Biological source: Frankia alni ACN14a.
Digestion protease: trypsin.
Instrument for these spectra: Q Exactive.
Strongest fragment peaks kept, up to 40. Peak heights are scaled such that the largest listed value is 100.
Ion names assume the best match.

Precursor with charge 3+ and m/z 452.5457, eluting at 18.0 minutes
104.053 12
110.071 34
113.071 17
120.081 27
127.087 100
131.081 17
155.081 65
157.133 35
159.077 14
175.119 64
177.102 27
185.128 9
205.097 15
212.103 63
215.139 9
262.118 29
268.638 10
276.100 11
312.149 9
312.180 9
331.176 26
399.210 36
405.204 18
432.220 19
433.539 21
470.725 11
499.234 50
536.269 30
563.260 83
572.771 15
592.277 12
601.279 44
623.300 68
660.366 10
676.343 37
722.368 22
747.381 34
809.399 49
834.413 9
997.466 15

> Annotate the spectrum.
175.119: y1+ +R
312.180: y2+ +H
399.210: y3+ +S
536.269: y4+ +H
268.638: y4++
623.300: y5+ +S
722.368: y6+ +V
809.399: y7+ +S
405.204: y7++
470.725: y8++ +M
997.466: y9+ +G
499.234: y9++
572.771: y10++ +F
601.279: y11++ +G
433.539: y12+++ +P
155.081: b2+ +GP
212.103: b3+ +G
592.277: y11-H2O++
127.087: a2+
177.102: GF-CO internal
205.097: GF internal
262.118: GFG internal
276.100: GMS internal
104.053: M immonium
110.071: H immonium
120.081: F immonium

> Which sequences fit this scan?
GPGFGMSVSHSHR
ID confidence: 0.99
Probably co-isolated: ASAIMQER (2+, m/z 453.23): b2+ 159.077, y3+ 432.220, y4+ 563.260, y5+ 676.343, y6+ 747.381, y7+ 834.413